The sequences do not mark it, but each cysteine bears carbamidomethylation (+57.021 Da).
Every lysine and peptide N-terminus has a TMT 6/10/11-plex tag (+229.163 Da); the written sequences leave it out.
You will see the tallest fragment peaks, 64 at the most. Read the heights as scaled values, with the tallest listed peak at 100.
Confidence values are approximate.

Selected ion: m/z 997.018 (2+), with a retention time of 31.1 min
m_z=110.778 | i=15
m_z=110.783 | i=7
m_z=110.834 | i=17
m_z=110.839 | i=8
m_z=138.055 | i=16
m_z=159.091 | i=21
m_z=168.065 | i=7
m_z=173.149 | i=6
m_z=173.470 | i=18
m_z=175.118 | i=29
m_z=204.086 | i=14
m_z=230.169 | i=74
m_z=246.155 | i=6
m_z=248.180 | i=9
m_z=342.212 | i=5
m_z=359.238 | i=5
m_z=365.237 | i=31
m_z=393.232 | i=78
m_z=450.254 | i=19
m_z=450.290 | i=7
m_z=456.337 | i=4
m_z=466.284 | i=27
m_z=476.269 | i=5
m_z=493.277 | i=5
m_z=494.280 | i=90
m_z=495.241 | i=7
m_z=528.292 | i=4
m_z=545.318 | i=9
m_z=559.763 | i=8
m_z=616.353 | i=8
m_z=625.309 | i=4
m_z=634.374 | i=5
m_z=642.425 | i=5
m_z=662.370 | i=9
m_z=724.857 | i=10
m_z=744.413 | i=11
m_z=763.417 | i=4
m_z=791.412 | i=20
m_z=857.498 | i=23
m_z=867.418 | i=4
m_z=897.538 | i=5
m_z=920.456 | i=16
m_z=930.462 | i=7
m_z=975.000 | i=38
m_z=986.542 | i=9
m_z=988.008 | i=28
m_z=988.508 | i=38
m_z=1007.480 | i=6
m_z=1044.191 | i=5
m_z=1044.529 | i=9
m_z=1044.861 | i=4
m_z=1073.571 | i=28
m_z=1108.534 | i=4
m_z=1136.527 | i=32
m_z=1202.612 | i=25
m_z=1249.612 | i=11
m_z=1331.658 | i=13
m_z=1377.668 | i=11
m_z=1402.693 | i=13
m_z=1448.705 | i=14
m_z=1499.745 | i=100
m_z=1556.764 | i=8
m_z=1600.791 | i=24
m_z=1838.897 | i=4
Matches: {"YTPAEESEIQAWLAR": "90%"}
Elemental formula: C87[13C]4H138N21[15N]O28; Explained intensity: 75%; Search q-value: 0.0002; Residues whose order the peaks leave open: none
Ions assigned: 1499.75 = y13 | 494.28 = b2 | 393.23 = b1 | 230.17 = tag ion | 988.51 = parent-H2O 2+ iso1 | 1136.53 = b8 | 365.24 = a1 | 175.12 = y1 | 988.01 = parent-H2O 2+ | 1073.57 = y9 | 466.28 = a2 | 1202.61 = y10 | 1600.79 = y14 | 857.50 = y7 | 159.09 = W immonium | 791.41 = b5 | 920.46 = b6 | 1448.71 = b11 | 1331.66 = y11 | 1402.69 = y12 | 1377.67 = b10 | 1249.61 = b9 | 744.41 = y6 | 662.37 = b4 | 986.54 = y8 | 545.32 = y4 | 616.35 = y5 | 246.16 = y2 | 1007.48 = b7 | 634.37 = a4 | 476.27 = b2-H2O | 342.21 = y3-NH3 | 359.24 = y3 | 528.29 = y4-NH3 | 1108.53 = a8 | 763.42 = a5

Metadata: Species of origin: Thermochaetoides thermophila. Enzyme: trypsin. Instrument and fragmentation method: Q Exactive Plus, HCD.